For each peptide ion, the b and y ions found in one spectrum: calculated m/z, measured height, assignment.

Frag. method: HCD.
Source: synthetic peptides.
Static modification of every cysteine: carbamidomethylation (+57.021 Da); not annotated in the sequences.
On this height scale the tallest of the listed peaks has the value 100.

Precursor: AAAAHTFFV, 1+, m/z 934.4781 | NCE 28
214.119	5.8 "b_3",
285.156	4.9 "b_4",
422.215	63.5 "b_5",
523.262	100.0 "b_6",
650.330	32.2 "y_5",
670.331	59.1 "b_7",
721.367	8.5 "y_6",
792.404	8.1 "y_7",
817.399	49.9 "b_8"

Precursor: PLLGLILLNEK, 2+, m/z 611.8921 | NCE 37
147.113	8.5 "y_1",
211.144	100.0 "b_2",
276.155	10.4 "y_2",
324.228	10.5 "b_3",
381.250	15.8 "b_4",
390.198	41.5 "y_3",
494.334	9.9 "b_5",
503.282	35.2 "y_4",
607.418	7.6 "b_6",
616.366	36.6 "y_5",
720.502	3.9 "b_7",
729.451	18.6 "y_6",
842.535	5.5 "y_7",
899.556	30.5 "y_8",
1012.640	28.0 "y_9",
1125.724	7.6 "y_10"

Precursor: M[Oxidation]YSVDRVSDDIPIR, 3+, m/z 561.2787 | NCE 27
175.119	2.7 "y_1",
193.132	3.4 "y_3²⁺",
288.203	0.4 "y_2",
311.106	13.2 "b_2",
364.701	0.2 "y_6²⁺",
384.671	1.1 "b_6²⁺",
385.256	18.7 "y_3",
398.138	2.9 "b_3",
434.205	1.3 "b_7²⁺",
477.721	0.8 "b_8²⁺",
498.340	13.1 "y_4",
535.235	0.9 "b_9²⁺",
535.801	4.6 "y_9²⁺",
592.748	3.8 "b_10²⁺",
593.315	10.3 "y_10²⁺",
612.233	0.2 "b_5",
613.367	5.9 "y_5",
642.849	21.5 "y_11²⁺",
649.290	0.3 "b_11²⁺",
686.365	100.0 "y_12²⁺",
728.394	3.6 "y_6",
767.897	22.8 "y_13²⁺",
815.426	3.2 "y_7",
867.403	0.5 "b_7",
914.494	0.7 "y_8",
1184.489	1.6 "b_10",
1297.573	0.4 "b_11"

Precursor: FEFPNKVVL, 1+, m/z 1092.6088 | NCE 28
277.118	6.0 "b_2",
424.187	5.3 "b_3",
458.334	6.7 "y_4",
635.282	3.8 "b_5",
669.429	41.7 "y_6",
763.377	13.9 "b_6",
816.498	25.5 "y_7",
862.446	100.0 "b_7",
961.514	55.6 "b_8"

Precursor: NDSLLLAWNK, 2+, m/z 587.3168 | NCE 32
147.113	21.9 "y_1",
230.077	100.0 "b_2",
261.156	51.5 "y_2",
317.109	34.9 "b_3",
372.724	0.9 "y_6²⁺",
430.193	21.5 "b_4",
447.235	61.6 "y_3",
518.272	83.4 "y_4",
543.277	8.9 "b_5",
631.356	85.2 "y_5",
656.361	1.6 "b_6",
744.440	89.5 "y_6",
857.524	34.4 "y_7",
944.556	53.6 "y_8",
1027.521	0.9 "b_9",
1059.583	8.3 "y_9"

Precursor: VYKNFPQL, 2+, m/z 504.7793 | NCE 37
132.102	26.9 "y_1",
260.160	12.5 "y_2",
263.139	8.4 "b_2",
357.213	100.0 "y_3",
504.282	34.6 "y_4",
505.277	17.8 "b_4",
652.345	29.2 "b_5",
746.420	26.0 "y_6",
909.483	10.6 "y_7"

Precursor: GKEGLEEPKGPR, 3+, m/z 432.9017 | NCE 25
175.119	1.9 "y_1",
186.124	22.7 "b_2",
272.172	1.2 "y_2",
277.674	32.9 "y_5²⁺",
307.661	0.8 "b_6²⁺",
315.166	6.5 "b_3",
329.193	7.4 "y_3",
342.195	2.7 "y_6²⁺",
372.182	1.1 "b_7²⁺",
372.188	1.1 "b_4",
406.717	3.7 "y_7²⁺",
457.288	2.7 "y_4",
463.259	5.7 "y_8²⁺",
485.272	1.9 "b_5",
491.769	49.3 "y_9²⁺",
554.341	13.1 "y_5",
556.291	100.0 "y_10²⁺",
561.793	0.9 "b_11²⁺",
614.314	3.2 "b_6",
683.383	3.0 "y_6",
743.357	5.7 "b_7",
812.426	4.1 "y_7"

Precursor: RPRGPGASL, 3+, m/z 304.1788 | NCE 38
132.102	98.6 "y_1",
205.635	19.1 "b_3²⁺",
219.134	24.9 "y_2",
234.146	37.8 "b_4²⁺",
254.161	38.1 "b_2",
282.672	17.9 "b_5²⁺",
311.183	100.0 "b_6²⁺",
346.701	12.7 "b_7²⁺",
621.358	26.2 "b_6",
692.395	18.4 "b_7"

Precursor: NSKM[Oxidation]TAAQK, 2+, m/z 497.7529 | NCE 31
147.113	100.0 "y_1",
202.082	15.3 "b_2",
275.171	7.9 "y_2",
330.177	7.6 "b_3",
346.208	23.3 "y_3",
397.215	52.8 "y_7²⁺",
417.246	8.6 "y_4",
440.731	55.4 "y_8²⁺",
518.293	36.7 "y_5",
649.297	6.3 "b_6",
665.329	62.6 "y_6",
720.334	21.1 "b_7",
793.424	25.0 "y_7",
848.393	5.4 "b_8",
880.456	17.7 "y_8"

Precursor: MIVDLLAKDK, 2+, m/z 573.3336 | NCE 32
147.113	73.1 "y_1",
245.132	53.4 "b_2",
262.140	12.8 "y_2",
390.235	18.6 "y_3",
451.271	18.0 "y_8²⁺",
461.272	26.3 "y_4",
574.356	20.0 "y_5",
687.440	23.5 "y_6",
802.467	38.2 "y_7",
901.535	100.0 "y_8",
1014.619	16.6 "y_9"

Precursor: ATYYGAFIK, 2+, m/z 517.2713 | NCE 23
147.113	12.5 "y_1",
173.092	40.0 "b_2",
260.197	7.0 "y_2",
336.155	7.5 "b_3",
349.697	1.0 "y_6²⁺",
407.265	5.1 "y_3",
431.229	44.7 "y_7²⁺",
478.302	3.8 "y_4",
481.753	11.5 "y_8²⁺",
499.219	2.5 "b_4",
535.324	64.3 "y_5",
627.277	1.2 "b_6",
698.387	84.1 "y_6",
774.346	1.5 "b_7",
861.451	100.0 "y_7",
887.430	1.3 "b_8",
962.498	4.9 "y_8"

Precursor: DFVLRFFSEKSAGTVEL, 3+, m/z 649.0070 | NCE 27
132.102	100.0 "y_1",
261.145	21.1 "y_2",
263.103	27.3 "b_2",
362.171	18.0 "b_3",
518.282	5.4 "y_5",
631.356	18.8 "b_5",
778.425	12.1 "b_6",
792.425	10.9 "y_14²⁺",
793.404	18.8 "b_14²⁺",
841.959	20.2 "y_15²⁺",
842.938	35.1 "b_15²⁺",
907.460	63.3 "b_16²⁺",
925.493	33.1 "b_7",
1012.525	11.8 "b_8",
1020.521	4.0 "y_10",
1141.568	24.7 "b_9",
1269.663	4.3 "b_10"